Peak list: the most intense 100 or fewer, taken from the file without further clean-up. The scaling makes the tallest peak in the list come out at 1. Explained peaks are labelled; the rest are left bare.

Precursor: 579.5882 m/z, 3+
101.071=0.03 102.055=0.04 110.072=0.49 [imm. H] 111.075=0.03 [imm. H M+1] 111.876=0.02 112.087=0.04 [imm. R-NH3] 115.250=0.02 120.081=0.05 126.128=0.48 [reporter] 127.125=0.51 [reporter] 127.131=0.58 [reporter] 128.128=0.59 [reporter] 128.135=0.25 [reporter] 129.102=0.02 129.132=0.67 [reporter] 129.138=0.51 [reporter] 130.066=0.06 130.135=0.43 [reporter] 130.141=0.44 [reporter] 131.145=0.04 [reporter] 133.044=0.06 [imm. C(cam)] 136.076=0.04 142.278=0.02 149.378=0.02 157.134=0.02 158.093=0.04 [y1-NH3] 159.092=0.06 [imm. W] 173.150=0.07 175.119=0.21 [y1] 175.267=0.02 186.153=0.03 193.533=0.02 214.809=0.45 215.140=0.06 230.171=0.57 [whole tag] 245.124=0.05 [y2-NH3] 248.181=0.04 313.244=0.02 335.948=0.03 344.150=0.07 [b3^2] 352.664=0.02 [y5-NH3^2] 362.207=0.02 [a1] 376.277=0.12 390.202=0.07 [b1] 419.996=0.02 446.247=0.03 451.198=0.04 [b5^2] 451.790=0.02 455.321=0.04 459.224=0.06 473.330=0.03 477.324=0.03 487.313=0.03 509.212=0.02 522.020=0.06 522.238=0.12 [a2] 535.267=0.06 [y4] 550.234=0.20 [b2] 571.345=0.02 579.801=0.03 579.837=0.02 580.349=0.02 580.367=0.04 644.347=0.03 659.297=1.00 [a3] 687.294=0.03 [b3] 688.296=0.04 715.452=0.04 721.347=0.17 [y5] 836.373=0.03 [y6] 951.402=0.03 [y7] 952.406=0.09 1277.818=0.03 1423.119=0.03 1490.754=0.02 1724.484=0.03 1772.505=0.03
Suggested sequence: (tmt)-C(cam)C(cam)HVDDWC(cam)LSR [0.99]
Modifications: a TMT 6/10/11-plex tag on the N-terminus, carbamidomethylation on C1, carbamidomethylation on C2 and carbamidomethylation on C8; Chemical formula: C68[13C]4H110N21[15N]O22S3; Error: -0.2 ppm; Source protein: Distal membrane-arm assembly complex protein 2 (DMAC2, Q9NW81); Species: Homo sapiens; Neutral mass: 1735.743 Da; Order taken from the database: C8-S10

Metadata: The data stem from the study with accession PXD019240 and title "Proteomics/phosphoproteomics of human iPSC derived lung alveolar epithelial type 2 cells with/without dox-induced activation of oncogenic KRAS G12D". Source species: Homo sapiens. Sample details: strain: iPSC line with NKX2-1 GFP and SFTPC tdTomato reporters; material: iPSC-derived alveolar epithelial type 2 cells; genotype: doxycycline-inducible KRAS G12D in AAVS1; extract: whole proteome; tmt mix: doxycycline vs vehicle. The digesting enzyme was trypsin. Source instrument: Q Exactive HF-X. Charge deconvolution was applied to those fragments whose charge was readable.